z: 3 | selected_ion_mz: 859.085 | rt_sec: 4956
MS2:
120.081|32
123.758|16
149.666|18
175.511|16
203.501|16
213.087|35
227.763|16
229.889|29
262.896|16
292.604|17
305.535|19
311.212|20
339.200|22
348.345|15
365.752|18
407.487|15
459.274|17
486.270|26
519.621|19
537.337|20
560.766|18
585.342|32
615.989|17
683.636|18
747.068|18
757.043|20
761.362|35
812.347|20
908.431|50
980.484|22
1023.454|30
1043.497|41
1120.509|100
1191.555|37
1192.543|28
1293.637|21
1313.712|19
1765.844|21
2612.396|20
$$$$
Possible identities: {"FPAAVVVEDDLEVAPDFFEYFR": "90%"}
Formula: C123H171N25O36
Calculated monoisotopic mass: 2574.2319 Da
Matched intensity: 49%
Bond coverage: 8 of 21
Protein match: Alpha-1,3-mannosyl-glycoprotein 2-beta-N-acetylglucosaminyltransferase (MGAT1, P26572)
Position in protein: 202-223
Stretches of unproven order: F1-V5, V7-D10, L11-V13, F18-R22
Fragment matches: 761.362 [y5] | 908.431 [y6] | 1023.454 [y7] | 1120.509 [y8] | 560.766 [y8^2] | 1191.555 [y9] | 486.270 [b5] | 585.342 [b6] | 1043.497 [b10] | 213.087 [int. PD] | 339.200 [int. PAAV] | 537.337 [int. PAAVVV] | 120.081 [imm(F)]

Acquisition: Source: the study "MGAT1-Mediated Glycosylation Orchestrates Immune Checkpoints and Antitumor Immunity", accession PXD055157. This sample is of Homo sapiens origin. Sample conditions: strain: MDA-MB-468; material: cell lysate; extract: anti-Flag immunopurification, on-bead digest. Cleaved with trypsin. Spectra were acquired by HCD fragmentation; the instrument was Q Exactive Plus.